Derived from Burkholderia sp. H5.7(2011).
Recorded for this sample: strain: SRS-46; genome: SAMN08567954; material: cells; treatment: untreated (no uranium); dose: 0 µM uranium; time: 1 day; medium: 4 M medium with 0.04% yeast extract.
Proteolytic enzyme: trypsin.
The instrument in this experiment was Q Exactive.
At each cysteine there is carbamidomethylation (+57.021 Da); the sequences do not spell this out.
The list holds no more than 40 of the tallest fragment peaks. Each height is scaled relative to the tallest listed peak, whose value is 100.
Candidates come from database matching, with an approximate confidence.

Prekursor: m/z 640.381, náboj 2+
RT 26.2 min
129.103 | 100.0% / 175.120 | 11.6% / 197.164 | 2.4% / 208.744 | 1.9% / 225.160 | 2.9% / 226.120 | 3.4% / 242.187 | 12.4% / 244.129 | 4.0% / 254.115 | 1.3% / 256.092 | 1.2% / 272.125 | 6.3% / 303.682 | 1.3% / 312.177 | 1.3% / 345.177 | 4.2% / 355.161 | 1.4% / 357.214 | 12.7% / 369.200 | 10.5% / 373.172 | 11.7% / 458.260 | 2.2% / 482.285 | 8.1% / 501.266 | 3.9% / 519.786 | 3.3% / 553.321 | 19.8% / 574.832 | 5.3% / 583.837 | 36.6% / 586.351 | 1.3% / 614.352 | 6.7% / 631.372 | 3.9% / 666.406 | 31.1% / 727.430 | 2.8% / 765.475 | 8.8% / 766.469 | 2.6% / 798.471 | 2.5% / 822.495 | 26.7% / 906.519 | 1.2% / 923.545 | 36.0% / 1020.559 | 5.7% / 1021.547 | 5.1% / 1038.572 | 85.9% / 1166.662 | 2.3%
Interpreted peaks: 175.12 y1, 312.18 y2, 369.20 y3, 482.29 y4, 553.32 y5, 666.41 y6, 765.48 y7, 822.50 y8, 923.55 y9, 1038.57 y10, 519.79 y10 2+, 1166.66 y11, 583.84 y11 2+, 242.19 b2, 357.21 b3, 458.26 b4, 614.35 b6, 727.43 b7, 798.47 b8, 906.52 y9-NH3, 1020.56 y10-H2O, 1021.55 y10-NH3, 574.83 y11-H2O 2+, 225.16 b2-NH3, 631.37 p-H2O 2+, 244.13 KD internal, 345.18 KDT internal, 373.17 DTGV internal
Likeliest peptide: IKDTGVIALGHR
Reliability: 99%
PTMs: none | Elemental formula: C56H98N18O16 | Calculated monoisotopic mass: 1278.7408 Da | Intensity explained: 74% | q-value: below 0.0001 | Stretches of unproven order: none